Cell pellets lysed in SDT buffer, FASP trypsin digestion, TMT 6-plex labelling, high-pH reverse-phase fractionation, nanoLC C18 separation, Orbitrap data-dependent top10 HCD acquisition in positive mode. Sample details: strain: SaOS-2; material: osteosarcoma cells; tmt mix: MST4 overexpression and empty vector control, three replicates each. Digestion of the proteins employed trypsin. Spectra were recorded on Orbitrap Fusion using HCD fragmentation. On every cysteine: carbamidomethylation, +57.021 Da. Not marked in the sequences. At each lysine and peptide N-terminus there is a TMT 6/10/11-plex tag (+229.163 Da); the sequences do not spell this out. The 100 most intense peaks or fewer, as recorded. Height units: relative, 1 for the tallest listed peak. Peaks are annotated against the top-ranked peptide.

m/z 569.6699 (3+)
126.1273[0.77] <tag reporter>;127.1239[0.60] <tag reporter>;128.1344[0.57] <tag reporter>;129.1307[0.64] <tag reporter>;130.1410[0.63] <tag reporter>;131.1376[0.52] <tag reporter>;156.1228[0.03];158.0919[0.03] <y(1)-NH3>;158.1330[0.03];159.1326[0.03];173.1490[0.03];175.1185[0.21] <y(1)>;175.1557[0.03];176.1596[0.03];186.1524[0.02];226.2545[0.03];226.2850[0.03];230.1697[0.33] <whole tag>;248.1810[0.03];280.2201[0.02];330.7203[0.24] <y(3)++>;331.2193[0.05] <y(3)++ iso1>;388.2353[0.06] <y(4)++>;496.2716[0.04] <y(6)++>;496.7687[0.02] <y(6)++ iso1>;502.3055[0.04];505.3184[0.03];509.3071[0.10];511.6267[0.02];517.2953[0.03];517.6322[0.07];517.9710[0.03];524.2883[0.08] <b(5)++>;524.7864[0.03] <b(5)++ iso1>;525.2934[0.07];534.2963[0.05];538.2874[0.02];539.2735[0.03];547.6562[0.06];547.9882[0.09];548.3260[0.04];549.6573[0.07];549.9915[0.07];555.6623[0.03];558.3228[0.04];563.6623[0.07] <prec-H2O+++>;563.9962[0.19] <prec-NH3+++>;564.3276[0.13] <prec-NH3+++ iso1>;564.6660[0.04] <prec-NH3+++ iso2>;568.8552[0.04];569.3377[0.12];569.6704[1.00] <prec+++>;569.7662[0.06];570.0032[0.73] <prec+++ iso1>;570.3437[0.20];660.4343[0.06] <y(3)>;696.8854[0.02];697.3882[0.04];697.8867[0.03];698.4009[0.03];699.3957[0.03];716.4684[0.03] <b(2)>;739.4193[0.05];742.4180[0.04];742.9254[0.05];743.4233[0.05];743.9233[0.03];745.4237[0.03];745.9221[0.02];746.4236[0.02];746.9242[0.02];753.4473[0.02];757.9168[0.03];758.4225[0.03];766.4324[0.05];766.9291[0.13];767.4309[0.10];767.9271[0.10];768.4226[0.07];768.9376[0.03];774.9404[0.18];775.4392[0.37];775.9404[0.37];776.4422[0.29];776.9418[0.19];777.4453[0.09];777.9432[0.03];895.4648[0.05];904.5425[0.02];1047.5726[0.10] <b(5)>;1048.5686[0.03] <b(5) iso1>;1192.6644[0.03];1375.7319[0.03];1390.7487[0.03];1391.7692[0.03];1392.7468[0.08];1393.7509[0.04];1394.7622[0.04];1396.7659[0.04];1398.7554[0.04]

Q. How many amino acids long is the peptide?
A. The peptide is 8 residues long.

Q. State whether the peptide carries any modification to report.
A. Nope.

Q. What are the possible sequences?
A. KESEDQKR
Assignment confidence: 99%

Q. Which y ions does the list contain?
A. y1, y3, y4 and y6.

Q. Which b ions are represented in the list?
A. b2 and b5.